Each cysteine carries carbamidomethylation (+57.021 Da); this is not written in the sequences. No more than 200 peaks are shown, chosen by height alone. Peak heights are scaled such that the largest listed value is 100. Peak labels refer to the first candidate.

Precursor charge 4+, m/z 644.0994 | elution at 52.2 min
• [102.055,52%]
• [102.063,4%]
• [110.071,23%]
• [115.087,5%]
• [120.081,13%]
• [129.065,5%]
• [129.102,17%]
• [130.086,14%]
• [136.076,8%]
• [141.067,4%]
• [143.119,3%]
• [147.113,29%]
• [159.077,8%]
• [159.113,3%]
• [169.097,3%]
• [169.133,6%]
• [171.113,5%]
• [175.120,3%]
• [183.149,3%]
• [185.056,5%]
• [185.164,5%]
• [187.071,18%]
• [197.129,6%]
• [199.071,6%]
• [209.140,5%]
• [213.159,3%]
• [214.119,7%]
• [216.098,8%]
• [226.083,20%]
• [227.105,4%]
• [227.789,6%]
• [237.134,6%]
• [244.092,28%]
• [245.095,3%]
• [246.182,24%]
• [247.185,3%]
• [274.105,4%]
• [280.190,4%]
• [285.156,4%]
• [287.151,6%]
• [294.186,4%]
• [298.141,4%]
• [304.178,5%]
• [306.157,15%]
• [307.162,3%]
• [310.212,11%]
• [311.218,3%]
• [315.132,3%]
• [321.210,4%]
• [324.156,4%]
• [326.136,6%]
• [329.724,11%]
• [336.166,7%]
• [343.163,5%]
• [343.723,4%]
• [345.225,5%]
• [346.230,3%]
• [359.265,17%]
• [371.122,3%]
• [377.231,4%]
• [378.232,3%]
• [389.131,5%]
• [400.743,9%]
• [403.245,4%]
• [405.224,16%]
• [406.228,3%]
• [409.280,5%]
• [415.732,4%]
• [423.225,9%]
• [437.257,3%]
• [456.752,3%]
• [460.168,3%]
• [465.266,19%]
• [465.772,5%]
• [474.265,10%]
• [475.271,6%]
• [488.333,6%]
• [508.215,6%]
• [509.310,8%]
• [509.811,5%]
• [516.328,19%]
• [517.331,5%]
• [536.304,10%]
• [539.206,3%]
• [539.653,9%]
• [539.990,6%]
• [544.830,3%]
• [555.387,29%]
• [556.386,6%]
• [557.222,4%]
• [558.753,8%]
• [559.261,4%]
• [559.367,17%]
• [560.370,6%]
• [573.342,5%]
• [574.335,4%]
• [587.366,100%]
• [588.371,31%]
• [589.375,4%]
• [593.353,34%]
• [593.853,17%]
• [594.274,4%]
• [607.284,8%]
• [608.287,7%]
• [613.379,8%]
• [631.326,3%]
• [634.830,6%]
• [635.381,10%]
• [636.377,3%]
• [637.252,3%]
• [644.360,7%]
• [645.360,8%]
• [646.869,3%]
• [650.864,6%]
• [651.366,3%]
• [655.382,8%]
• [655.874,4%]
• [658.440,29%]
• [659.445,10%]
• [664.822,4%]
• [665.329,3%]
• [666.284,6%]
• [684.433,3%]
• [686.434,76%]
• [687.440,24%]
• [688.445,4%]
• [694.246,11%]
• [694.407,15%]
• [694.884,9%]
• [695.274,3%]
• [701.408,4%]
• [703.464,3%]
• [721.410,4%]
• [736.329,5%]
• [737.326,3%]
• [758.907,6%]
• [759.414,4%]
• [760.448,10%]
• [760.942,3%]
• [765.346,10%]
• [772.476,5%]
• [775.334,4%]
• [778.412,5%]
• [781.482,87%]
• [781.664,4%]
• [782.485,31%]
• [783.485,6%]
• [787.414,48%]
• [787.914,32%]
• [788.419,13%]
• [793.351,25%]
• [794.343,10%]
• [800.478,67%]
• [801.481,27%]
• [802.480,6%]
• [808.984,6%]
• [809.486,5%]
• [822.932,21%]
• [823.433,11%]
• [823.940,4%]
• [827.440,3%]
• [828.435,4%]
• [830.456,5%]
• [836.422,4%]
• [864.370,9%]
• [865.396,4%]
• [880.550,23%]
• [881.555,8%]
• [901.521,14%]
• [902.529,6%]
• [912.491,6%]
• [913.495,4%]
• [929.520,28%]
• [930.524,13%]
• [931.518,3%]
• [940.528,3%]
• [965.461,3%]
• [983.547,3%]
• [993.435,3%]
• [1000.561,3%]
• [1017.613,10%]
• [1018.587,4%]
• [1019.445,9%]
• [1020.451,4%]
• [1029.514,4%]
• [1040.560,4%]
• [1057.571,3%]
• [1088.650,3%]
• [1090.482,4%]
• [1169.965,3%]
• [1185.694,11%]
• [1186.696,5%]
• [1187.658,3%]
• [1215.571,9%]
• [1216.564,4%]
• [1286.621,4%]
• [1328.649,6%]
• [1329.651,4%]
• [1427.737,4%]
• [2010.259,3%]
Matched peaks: 147.11 y1; 246.18 y2; 359.27 y3; 555.39 y5; 684.43 y6; 781.48 y7; 880.55 y8; 1017.61 y9; 509.31 y9++; 1088.65 y10; 544.83 y10++; 1185.69 y11; 593.35 y11++; 650.86 y12++; 758.91 y14++; 787.41 y15++; 822.93 y16++; 304.18 b2; 403.25 b3; 516.33 b4; 587.37 b5; 294.19 b5++; 686.43 b6; 343.72 b6++; 800.48 b7; 400.74 b7++; 929.52 b8; 465.27 b8++; 1000.56 b9; 1057.57 b10; 129.10 y1-H2O; 130.09 y1-NH3; 778.41 y15-H2O++; 287.15 b2-NH3; 912.49 b8-NH3; 456.75 b8-NH3++; 1040.56 b10-NH3; 488.33 a4; 559.37 a5; 658.44 a6; 901.52 a8; 129.07 internal-AG; 143.12 internal-AV-CO; 159.08 internal-GE-CO; 169.10 internal-PA; 169.13 internal-VP-CO; 171.11 internal-AV; 185.16 internal-VL-CO; 187.07 internal-GE; 197.13 internal-VP; 209.14 internal-HV-CO; 213.16 internal-VL; 214.12 internal-VN; 216.10 internal-NE-CO; 226.08 internal-NE-H2O; 237.13 internal-HV; 244.09 internal-NE; 274.11 internal-GES; 285.16 internal-AVN; 306.16 internal-PAH; 310.21 internal-PVL; 315.13 internal-NEA; 324.16 internal-PEP; 343.16 internal-VNE; 389.13 internal-GESD; 405.22 internal-PAHV; 409.28 internal-PVLV; 423.23 internal-VPEP; 536.30 internal-PEPVL; 635.38 internal-PEPVLV; 102.06 immonium E; 110.07 immonium H; 120.08 immonium F; 245.10 internal-NE isotope; 247.19 y2 isotope; 307.16 internal-PAH isotope; 311.22 internal-PVL isotope; 406.23 internal-PAHV isotope; 465.77 b8++ isotope; 509.81 y9++ isotope; 517.33 b4 isotope; 556.39 y5 isotope; 560.37 a5 isotope; 588.37 b5 isotope; 589.38 b5 2nd isotope; 593.85 y11++ isotope; 651.37 y12++ isotope; 659.45 a6 isotope; 687.44 b6 isotope; 688.45 b6 2nd isotope; 759.41 y14++ isotope; 782.49 y7 isotope; 783.49 y7 2nd isotope; 787.91 y15++ isotope; 788.42 y15++ 2nd isotope; 801.48 b7 isotope; 802.48 b7 2nd isotope; 823.43 y16++ isotope; 823.94 y16++ 2nd isotope; 881.56 y8 isotope; 902.53 a8 isotope; 913.50 b8-NH3 isotope; 930.52 b8 isotope; 1186.70 y11 isotope
Matches:
* FRVLAVNEAGESDPAHVPEPVLVK (very high)
Formula: C116H185N31O35 | Theoretical neutral mass: 2572.3649 Da | Precursor mass error: +1.4 ppm | Matched intensity: 74% | Bond coverage: 20 of 23 | Protein: Titin (Ttn, A2ASS6) | Residues: 18976-18999 | Stretches of unproven order: F1-R2, E11-S12, P20-V21

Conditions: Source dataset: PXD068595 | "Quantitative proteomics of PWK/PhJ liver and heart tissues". Organism: Mus musculus. Sample details: strain: PWK/PhJ; material: heart. For digestion, trypsin was used. MS2 spectra: HCD, acquired on Orbitrap Exploris 480.